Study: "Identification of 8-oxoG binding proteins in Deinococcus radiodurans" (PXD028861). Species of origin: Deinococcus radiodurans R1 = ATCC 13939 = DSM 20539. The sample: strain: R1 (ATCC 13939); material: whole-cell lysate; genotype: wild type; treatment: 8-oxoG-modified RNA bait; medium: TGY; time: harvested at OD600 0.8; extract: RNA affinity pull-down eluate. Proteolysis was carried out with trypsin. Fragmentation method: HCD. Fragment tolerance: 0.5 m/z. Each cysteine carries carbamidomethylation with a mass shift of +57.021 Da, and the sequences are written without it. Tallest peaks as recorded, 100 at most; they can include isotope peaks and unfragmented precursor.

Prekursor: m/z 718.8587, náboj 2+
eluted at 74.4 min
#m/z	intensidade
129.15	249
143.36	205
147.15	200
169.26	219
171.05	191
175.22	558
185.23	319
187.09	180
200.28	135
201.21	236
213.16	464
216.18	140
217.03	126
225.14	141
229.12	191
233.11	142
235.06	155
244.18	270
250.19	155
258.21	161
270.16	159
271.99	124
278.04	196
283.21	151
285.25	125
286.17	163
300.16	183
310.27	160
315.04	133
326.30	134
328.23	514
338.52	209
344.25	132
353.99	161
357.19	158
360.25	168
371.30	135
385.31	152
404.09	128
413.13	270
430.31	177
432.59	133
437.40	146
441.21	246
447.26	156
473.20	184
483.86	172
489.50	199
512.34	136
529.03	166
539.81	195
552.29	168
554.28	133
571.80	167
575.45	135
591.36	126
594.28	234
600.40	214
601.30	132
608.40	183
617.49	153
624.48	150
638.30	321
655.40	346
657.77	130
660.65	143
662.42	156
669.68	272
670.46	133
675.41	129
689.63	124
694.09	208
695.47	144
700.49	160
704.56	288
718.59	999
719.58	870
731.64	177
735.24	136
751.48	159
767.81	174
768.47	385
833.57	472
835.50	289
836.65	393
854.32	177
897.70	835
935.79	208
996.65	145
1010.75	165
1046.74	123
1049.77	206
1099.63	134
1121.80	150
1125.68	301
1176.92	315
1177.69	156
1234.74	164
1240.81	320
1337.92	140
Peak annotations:
| m/z | ion |
|---|---|
| 175.22 | y1 +R |
| 437.40 | y3 +VY |
| 655.40 | y5 +M[Oxidation]A |
| 768.47 | y6 +L |
| 897.70 | y7 +E |
| 1010.75 | y8 +L |
| 1125.68 | y9 +D |
| 1240.81 | y10 +D |
| 669.68 | y11++ +P |
| 1099.63 | b10 |
| 751.48 | y6-NH3 |
| 169.26 | a2 |
| 512.34 | a5 |
Best match: VPDDLELM[Oxidation]AVYR (99%)
PTMs: oxidation on M8
Chemical formula: C63H101N15O21S
Explained intensity: 18%
Bond coverage: 10 of 11
Taxon: Deinococcus radiodurans